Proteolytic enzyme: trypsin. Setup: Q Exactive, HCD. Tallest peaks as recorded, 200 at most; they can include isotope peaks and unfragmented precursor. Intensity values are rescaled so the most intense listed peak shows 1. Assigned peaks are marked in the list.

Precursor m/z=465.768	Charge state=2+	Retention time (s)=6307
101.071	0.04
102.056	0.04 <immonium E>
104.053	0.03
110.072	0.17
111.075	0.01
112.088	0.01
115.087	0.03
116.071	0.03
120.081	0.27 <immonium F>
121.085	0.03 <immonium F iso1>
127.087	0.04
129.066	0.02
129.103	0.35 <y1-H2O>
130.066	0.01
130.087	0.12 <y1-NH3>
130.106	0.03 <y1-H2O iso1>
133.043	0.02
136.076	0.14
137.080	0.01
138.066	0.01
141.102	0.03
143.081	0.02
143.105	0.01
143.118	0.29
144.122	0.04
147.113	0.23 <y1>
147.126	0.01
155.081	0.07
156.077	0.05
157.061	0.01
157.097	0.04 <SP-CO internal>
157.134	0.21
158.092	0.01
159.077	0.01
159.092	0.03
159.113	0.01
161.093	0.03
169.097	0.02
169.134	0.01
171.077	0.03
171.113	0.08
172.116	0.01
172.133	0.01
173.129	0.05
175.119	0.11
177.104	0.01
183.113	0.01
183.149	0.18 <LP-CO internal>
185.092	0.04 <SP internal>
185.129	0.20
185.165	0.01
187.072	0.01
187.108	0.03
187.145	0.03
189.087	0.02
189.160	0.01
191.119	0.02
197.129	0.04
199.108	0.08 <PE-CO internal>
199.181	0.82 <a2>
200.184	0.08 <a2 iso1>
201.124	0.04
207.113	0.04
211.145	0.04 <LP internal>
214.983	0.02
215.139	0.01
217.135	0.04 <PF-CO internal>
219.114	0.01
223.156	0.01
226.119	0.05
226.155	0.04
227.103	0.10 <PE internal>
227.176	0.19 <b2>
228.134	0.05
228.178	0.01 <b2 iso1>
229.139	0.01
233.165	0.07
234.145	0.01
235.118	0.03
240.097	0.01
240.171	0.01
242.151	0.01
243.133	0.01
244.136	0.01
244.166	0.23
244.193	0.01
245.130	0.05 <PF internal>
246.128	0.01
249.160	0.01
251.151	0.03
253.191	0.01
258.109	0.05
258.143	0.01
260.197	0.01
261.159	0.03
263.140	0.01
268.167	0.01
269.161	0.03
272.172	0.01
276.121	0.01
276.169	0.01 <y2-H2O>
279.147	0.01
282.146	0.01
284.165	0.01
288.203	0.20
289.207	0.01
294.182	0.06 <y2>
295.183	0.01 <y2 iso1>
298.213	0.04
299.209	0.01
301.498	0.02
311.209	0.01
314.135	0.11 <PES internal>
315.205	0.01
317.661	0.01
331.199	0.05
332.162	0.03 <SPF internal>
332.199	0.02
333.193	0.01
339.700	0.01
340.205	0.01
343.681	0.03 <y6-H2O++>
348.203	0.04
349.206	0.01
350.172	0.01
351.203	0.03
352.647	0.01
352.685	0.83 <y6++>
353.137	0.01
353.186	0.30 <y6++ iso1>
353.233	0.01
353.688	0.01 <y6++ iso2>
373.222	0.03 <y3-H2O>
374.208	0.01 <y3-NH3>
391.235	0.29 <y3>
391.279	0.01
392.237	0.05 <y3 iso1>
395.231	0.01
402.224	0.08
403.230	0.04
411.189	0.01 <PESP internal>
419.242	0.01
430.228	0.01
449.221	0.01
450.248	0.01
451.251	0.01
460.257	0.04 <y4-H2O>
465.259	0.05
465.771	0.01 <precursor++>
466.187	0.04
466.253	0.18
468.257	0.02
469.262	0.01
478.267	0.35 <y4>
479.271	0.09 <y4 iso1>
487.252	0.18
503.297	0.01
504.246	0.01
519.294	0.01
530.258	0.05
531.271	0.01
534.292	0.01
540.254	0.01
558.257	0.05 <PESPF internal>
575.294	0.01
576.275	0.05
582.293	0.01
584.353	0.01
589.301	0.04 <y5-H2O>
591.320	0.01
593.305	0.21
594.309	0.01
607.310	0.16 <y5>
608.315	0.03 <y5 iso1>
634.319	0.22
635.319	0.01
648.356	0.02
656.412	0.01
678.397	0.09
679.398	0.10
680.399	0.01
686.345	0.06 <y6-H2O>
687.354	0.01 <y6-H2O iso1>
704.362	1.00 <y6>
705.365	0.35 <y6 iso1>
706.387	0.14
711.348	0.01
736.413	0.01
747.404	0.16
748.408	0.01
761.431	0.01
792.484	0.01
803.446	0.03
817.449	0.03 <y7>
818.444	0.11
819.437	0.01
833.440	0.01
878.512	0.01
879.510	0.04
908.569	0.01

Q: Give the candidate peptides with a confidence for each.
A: LLPESPFK
How sure: very high

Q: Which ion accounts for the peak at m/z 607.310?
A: The ion at m/z 607.310 is y5, corresponding to the last 5 residues (ESPFK), charge 1+.

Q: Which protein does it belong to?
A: Nuclear pore complex protein Nup98-Nup96 (NUP98, A0A8V0XI70, Gallus gallus), residues 1184 to 1191.

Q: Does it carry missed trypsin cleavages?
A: The peptide contains none.

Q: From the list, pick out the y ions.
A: y1, y2, y3, y4, y5, y6 and y7.